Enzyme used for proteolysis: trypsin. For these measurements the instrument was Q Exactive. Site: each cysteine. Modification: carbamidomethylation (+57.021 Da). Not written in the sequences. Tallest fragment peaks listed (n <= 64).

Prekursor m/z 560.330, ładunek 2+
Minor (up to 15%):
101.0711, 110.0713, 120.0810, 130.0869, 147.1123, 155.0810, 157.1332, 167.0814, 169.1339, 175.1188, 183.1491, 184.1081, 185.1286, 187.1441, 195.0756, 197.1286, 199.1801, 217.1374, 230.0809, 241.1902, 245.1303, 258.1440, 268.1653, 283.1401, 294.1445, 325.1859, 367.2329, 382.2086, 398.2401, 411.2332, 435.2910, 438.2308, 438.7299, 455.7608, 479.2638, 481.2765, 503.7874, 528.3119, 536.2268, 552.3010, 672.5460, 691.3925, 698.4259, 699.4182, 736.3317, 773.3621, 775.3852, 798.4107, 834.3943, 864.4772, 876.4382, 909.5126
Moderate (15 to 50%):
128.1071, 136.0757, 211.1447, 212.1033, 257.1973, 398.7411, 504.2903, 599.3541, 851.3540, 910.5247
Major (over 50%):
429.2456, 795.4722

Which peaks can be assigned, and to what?
101.0711 → imm. Q
130.0869 → y1-NH3
147.1123 → y1
155.0810 → int PG
169.1339 → int PV-CO
183.1491 → a2
184.1081 → int PN-CO
197.1286 → int PV
211.1447 → b2
212.1033 → int PN
258.1440 → y2-NH3
268.1653 → int PVA
283.1401 → int PGQ
325.1859 → b3
367.2329 → int PVAV
382.2086 → int NPVA
398.2401 → y8++
411.2332 → y4-H2O
429.2456 → y4
479.2638 → int PNPVA
503.7874 → y10++
504.2903 → b5-NH3
528.3119 → y5
599.3541 → y6
698.4259 → y7
795.4722 → y8
909.5126 → y9

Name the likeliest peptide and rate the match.
LPNPVAVPGQK - firm, 99%

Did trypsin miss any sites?
Zero missed sites.

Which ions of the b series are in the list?
b2 and b3.

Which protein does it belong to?
Cilia- and flagella-associated protein 45 (Dmel\CG5062, Q9W4E4), residues 66 to 76.